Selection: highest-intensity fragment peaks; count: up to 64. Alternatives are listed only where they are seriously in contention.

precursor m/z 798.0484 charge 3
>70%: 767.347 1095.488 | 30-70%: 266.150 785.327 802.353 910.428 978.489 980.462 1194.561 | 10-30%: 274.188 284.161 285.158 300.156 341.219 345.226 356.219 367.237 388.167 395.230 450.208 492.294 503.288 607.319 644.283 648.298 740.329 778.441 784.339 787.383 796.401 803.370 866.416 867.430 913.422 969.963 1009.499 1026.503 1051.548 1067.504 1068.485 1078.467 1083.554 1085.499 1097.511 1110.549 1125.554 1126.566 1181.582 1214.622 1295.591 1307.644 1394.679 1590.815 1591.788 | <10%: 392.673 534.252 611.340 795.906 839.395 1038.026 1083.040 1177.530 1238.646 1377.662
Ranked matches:
* NLC[Carbamidomethyl]ANASAPVSLVDNVC[Carbamidomethyl]DFAVR, 0.99
Mods: carbamidomethylation on C3 and carbamidomethylation on C17
Chemical formula: C100H162N30O34S2
Error: -3.2 ppm
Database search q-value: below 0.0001
From protein: Uncharacterized protein (MXAN_4150, Q1D4U8)
Organism: Myxococcus xanthus
Precursor neutral mass: 2391.123 Da
Order not shown by the fragments: N1-C3, A4-A6, S7-A8, P9-V10, V21-R22
Labelled peaks: [(266.150, "int PVS-H2O"), (274.188, "y2"), (284.161, "int PVS"), (345.226, "y3"), (388.167, "b3"), (492.294, "y4"), (607.319, "y5"), (611.340, "int PVSLVD"), (644.283, "b6"), (767.347, "y6"), (784.339, "b8-H2O"), (785.327, "b8-NH3"), (787.383, "y14-NH3++"), (795.906, "y14++"), (796.401, "y14++ M+1"), (802.353, "b8"), (866.416, "y7"), (980.462, "y8"), (1067.504, "b11-H2O"), (1068.485, "b11-NH3"), (1078.467, "y9-NH3"), (1085.499, "b11"), (1095.488, "y9"), (1177.530, "y10-NH3"), (1181.582, "b12-NH3"), (1194.561, "y10"), (1307.644, "y11"), (1377.662, "y12-NH3"), (1394.679, "y12"), (1590.815, "y14")]

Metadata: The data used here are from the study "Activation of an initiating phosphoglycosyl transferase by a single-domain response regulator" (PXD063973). The biological material was derived from Myxococcus xanthus DK 1622. Sample details: strain: DK1622 background; material: cells. Peptides were generated by digestion with trypsin. Acquisition: HCD on Orbitrap Exploris 480.